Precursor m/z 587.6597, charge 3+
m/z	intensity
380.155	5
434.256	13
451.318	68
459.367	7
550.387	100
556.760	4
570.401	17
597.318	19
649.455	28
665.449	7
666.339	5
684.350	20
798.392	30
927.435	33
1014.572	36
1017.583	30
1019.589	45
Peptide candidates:
1. [TMTpro]-EYSNENAVVK[TMTpro] (99%)
Modifications: a TMTpro tag on the N-terminus and a TMTpro tag on K10
Chemical formula: C65[13C]14H127N15[15N]4O25
Matched intensity: 68%
Cleavages seen: 8 of 9
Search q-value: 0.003
Peak annotations:
380.155	5	?
434.256	13	b1+
451.318	68	y1+
459.367	7	?
550.387	100	y2+
556.760	4	?
570.401	17	?
597.318	19	b2+
649.455	28	y3+
665.449	7	?
666.339	5	b3-H2O+
684.350	20	b3+
798.392	30	b4+
927.435	33	b5+
1014.572	36	?
1017.583	30	?
1019.589	45	?

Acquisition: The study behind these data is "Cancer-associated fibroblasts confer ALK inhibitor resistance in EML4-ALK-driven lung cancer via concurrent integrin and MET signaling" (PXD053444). The biological material was derived from Homo sapiens. Experimental condition: run type: fraction series; extract: whole proteome (no phospho-enrichment); tmt channels: vehicle (DMSO) or ALK inhibitor (AL1), monoculture or coculture with fibroblasts, 4 replicates each; fraction: 10. The digestion used trypsin. Measurements were performed with Q Exactive as the instrument.